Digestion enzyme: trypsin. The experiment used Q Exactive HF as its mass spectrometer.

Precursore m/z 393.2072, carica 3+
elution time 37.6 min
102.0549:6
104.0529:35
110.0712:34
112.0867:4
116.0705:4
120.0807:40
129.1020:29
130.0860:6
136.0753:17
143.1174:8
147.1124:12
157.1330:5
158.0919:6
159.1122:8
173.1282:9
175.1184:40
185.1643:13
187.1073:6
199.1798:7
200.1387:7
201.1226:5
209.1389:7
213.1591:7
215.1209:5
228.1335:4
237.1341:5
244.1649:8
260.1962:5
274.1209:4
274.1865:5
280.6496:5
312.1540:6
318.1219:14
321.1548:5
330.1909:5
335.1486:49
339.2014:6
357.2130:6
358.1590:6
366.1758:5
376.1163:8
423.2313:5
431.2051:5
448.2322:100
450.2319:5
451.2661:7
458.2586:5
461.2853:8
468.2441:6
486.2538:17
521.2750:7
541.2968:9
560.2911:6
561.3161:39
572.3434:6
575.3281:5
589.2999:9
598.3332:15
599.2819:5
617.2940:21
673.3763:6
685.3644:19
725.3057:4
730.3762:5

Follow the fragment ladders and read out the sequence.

A neutral mass of 1176.600 Da follows from the precursor at m/z 393.2072 with charge 3+.

y series, reading in from the C-terminus, initial value water plus a proton (19.018):
y1 175.1184: +156.1006 = R
y2 335.1486: +160.0302 = C(+57.02)
y3 448.2322: +113.0836 = L/I
y4 561.3161: +113.0839 = L/I
Taking the last y ion from MH+ leaves 616.29 = an unassigned stretch

Stepping through the b ions from the N-terminus, beginning from a proton (1.007):
b? 357.2130: +356.2057 = an unassigned stretch
b? 486.2538: +129.0408 = E
b? 617.2940: +131.0402 = M
b? 730.3762: +113.0822 = L/I
Step from the final b ion to the whole peptide (MH+ - H2O): 429.22 = an unassigned stretch

These steps get as far as [356.2057]EMLLC(+57.02)R, leaving the gaps open. L stands for leucine or isoleucine, which have the same mass.

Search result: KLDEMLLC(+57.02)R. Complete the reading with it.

- KLD: calculated 356.206, observed 356.2057
Total: 1176.600 Da calculated, 1176.600 Da from the precursor.

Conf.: firm, 99%
Assigned peaks: y1 175.1184, y2 335.1486, y3 448.2322, y4 561.3161, b3 357.2130, b4 486.2538, b5 617.2940, b6 730.3762, y1-NH3 158.0919, y2-NH3 318.1219, y3-NH3 431.2051, b3-H2O 339.2014, b4-H2O 468.2441, b5-H2O 599.2819, a4 458.2586, a5 589.2999, LC(+57.02) internal 274.1209, LDE internal 358.1590, DEM internal 376.1163, imm(E) 102.0549, imm(M) 104.0529, imm(R-NH3) 112.0867